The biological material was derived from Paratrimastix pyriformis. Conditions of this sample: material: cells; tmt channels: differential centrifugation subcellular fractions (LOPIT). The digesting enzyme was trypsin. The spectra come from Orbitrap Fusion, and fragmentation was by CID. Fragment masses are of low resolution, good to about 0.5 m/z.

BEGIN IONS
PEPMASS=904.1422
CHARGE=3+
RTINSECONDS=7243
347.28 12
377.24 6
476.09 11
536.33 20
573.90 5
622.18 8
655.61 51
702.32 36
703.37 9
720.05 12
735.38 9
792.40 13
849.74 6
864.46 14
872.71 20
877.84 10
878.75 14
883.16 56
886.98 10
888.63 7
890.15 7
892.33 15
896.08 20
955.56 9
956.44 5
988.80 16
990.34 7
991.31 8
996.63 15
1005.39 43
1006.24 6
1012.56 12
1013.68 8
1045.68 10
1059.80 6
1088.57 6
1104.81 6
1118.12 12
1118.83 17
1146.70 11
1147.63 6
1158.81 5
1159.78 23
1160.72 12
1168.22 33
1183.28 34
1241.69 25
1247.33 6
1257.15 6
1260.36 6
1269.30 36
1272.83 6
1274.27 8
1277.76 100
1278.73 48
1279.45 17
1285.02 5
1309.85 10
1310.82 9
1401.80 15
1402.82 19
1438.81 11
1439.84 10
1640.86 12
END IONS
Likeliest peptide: (tmt)-FGTSLGYGFIEYSK(tmt)PEEATR - 99%
Modified residues: a TMT 6/10/11-plex tag on the N-terminus and a TMT 6/10/11-plex tag on K14 | Precursor error: -0.3 ppm | Bond coverage: 15 of 19 | Protein match: RRM domain-containing protein (PAPYR_6691, A0ABQ8UH71) | Protein's organism: Paratrimastix pyriformis | Order taken from the database: G2-T3, P15-E16, A18-R20
Interpreted peaks:
347.28 → y3
377.24 → b1
476.09 → y4
573.90 → y8++
622.18 → b4
655.61 → y9++
702.32 → y6
703.37 → y6 M+1
720.05 → y10++
735.38 → b5
792.40 → b6
878.75 → y13++
955.56 → b7
956.44 → b7 M+1
988.80 → y15++
1005.39 → b14++
1012.56 → b8
1013.68 → b8 M+1
1059.80 → y7
1088.57 → y17++
1118.12 → b16++
1146.70 → y8
1147.63 → y8 M+1
1158.81 → y19-H2O++
1159.78 → b9
1160.72 → b9 M+1
1272.83 → b10
1309.85 → y9
1310.82 → y9 M+1
1401.80 → b11
1438.81 → y10
1439.84 → y10 M+1